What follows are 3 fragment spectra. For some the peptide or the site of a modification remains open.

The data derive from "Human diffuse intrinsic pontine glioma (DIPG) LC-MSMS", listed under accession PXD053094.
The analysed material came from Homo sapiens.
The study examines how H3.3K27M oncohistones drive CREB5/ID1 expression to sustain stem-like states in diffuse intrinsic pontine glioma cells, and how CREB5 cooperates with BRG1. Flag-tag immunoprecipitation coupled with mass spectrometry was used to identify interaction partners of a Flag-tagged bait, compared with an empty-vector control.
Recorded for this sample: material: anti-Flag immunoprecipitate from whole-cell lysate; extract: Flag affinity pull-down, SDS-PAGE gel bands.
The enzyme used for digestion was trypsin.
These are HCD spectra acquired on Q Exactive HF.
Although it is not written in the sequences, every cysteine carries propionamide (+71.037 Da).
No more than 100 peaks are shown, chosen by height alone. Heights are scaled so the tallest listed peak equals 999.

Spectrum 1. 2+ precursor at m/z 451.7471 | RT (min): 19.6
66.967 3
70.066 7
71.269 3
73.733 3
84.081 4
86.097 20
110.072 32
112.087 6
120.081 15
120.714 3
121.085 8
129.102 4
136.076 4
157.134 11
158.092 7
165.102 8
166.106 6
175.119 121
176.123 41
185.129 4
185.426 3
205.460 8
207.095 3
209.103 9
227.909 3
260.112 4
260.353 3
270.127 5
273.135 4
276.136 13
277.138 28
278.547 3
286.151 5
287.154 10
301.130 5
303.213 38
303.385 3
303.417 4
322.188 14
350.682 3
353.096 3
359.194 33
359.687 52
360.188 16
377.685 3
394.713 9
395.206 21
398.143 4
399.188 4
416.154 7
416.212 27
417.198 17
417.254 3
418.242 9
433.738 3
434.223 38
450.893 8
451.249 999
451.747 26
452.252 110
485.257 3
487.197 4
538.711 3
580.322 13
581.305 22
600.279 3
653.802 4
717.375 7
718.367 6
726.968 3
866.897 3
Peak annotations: no assignments
Candidate: not identified
Precursor neutral mass: 901.480 Da

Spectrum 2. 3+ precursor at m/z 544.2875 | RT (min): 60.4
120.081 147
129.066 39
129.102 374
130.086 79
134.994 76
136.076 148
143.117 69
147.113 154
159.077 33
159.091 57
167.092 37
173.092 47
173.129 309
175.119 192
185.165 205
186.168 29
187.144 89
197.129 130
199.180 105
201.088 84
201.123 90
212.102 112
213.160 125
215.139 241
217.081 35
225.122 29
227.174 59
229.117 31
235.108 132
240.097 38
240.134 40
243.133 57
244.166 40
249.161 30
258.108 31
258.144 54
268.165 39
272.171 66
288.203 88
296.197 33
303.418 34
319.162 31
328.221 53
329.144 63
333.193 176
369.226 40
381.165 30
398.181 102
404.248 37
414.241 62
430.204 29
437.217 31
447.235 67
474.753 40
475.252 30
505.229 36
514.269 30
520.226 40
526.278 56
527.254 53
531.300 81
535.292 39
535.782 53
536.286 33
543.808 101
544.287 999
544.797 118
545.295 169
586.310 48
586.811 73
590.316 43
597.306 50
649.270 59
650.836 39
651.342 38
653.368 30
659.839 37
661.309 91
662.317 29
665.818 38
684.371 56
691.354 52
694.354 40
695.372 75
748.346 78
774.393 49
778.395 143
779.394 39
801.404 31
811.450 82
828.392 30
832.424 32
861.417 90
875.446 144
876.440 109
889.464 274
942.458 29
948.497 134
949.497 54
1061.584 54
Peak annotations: no assignments
Candidate: no peptide assigned
Precursor neutral mass: 1629.841 Da

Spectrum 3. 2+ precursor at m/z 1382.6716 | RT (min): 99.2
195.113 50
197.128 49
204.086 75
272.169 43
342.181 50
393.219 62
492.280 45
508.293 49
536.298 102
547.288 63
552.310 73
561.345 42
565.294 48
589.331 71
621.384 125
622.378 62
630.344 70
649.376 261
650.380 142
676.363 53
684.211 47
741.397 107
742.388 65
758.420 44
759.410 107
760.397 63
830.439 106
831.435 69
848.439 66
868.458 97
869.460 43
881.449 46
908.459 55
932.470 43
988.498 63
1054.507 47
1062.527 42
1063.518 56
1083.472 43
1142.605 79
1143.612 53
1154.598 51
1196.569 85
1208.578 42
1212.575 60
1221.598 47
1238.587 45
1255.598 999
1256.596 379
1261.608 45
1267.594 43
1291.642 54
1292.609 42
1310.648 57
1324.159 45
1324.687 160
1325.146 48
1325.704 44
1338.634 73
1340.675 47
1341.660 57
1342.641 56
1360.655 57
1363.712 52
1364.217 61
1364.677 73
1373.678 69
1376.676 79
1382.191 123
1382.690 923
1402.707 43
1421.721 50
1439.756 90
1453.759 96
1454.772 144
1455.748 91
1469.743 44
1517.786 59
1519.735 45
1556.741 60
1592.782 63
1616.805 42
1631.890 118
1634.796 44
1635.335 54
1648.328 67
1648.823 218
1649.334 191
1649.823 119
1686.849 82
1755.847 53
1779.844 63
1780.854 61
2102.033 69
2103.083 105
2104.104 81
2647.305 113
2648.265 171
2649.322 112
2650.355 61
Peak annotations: no assignments
Candidate: no peptide assigned
Precursor neutral mass: 2763.329 Da